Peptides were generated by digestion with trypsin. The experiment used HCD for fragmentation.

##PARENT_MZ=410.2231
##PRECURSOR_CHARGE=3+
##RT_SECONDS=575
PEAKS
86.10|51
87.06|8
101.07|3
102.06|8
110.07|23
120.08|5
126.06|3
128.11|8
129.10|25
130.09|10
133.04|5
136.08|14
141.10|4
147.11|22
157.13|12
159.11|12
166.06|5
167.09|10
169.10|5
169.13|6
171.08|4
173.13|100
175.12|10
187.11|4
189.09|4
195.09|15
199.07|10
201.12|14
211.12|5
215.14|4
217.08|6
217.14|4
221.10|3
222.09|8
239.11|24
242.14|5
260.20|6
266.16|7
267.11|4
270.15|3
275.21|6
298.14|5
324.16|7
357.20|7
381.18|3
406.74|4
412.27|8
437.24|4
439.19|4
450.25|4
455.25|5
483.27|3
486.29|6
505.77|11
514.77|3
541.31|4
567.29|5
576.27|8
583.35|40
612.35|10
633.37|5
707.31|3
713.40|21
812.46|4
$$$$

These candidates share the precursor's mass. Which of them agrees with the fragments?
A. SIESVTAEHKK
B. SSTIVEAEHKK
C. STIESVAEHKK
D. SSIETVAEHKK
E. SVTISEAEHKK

Result: A, SIESVTAEHKK.

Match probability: 99%
Peaks accounted for: [(86.10, "Imm-L/I"), (102.06, "Imm-E"), (110.07, "Imm-H"), (129.10, "y1-H2O"), (130.09, "y1-NH3"), (147.11, "y1"), (159.11, "internal SV-CO"), (169.10, "internal SV-H2O"), (173.13, "a2"), (187.11, "internal SV"), (189.09, "internal ES-CO"), (199.07, "internal ES-H2O"), (201.12, "b2"), (217.08, "internal ES"), (239.11, "internal EH-CO"), (266.16, "internal HK"), (267.11, "internal EH"), (275.21, "y2"), (357.20, "y6^2+"), (406.74, "y7^2+"), (412.27, "y3"), (439.19, "internal TAEH"), (450.25, "y8^2+"), (505.77, "y9-H2O^2+"), (514.77, "y9^2+"), (541.31, "y4"), (612.35, "y5"), (713.40, "y6"), (812.46, "y7")]